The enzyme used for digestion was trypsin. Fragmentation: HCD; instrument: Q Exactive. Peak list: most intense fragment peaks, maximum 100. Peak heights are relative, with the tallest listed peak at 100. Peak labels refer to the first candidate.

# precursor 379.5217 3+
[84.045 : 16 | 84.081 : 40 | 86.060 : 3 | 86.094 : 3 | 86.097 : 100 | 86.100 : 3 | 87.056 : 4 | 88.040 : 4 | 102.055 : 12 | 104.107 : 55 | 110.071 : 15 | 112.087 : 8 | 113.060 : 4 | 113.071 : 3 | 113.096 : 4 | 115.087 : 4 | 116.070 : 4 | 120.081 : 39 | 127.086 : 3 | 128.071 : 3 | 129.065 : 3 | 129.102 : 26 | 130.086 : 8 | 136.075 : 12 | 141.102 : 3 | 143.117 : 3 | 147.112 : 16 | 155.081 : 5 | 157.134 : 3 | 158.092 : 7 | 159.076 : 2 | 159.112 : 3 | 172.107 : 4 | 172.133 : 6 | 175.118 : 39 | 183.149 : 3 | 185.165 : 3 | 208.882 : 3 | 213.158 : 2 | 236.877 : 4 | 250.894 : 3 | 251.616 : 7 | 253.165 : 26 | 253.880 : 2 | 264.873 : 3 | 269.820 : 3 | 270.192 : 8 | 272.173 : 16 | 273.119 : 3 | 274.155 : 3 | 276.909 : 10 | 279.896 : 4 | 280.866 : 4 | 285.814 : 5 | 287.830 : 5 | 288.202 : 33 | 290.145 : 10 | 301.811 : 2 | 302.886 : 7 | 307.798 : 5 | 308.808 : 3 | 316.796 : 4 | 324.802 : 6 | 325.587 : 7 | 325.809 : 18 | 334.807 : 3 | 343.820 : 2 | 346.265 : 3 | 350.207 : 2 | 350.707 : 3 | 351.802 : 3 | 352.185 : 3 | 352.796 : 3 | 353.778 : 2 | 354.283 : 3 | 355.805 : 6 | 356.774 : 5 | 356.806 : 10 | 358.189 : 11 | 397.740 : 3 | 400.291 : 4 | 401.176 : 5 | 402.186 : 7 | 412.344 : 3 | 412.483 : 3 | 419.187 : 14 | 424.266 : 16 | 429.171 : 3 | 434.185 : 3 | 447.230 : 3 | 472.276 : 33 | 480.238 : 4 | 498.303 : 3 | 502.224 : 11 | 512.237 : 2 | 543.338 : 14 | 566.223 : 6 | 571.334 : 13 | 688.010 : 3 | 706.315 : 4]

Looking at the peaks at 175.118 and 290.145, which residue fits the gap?
Peak-to-peak difference 115.027; matches aspartate (D), residue mass 115.027.

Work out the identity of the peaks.
86.097 (L/I immonium), 120.081 (F immonium), 175.118 (y1), 253.165 (b2-17), 424.266 (b4), 84.045 (E-18 immonium), 543.338 (a5), 419.187 (y3), 571.334 (b5), 102.055 (E immonium), 358.189 (prec-64(3+)), 502.224 (y4-64), 290.145 (y2), 112.087 (R-17 immonium), 270.192 (b2), 158.092 (y1-17), 402.186 (y7-64(2+)), 566.223 (y4), 401.176 (y3-18), 480.238 (y8-64(2+)), 88.040 (D immonium), 706.315 (y6-64), 127.086 (b2-17(2+)), 273.119 (y2-17), 434.185 (y7(2+)), 512.237 (y8(2+))

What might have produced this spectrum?
LRPGFM[Oxidation]EDR
Reliability: very strong
Could also be: nothing close

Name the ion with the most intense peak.
m/z 86.097, ion L/I immonium, the immonium ion of leucine or isoleucine.

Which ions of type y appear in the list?
y1, y2, y3, y4, y7 and y8.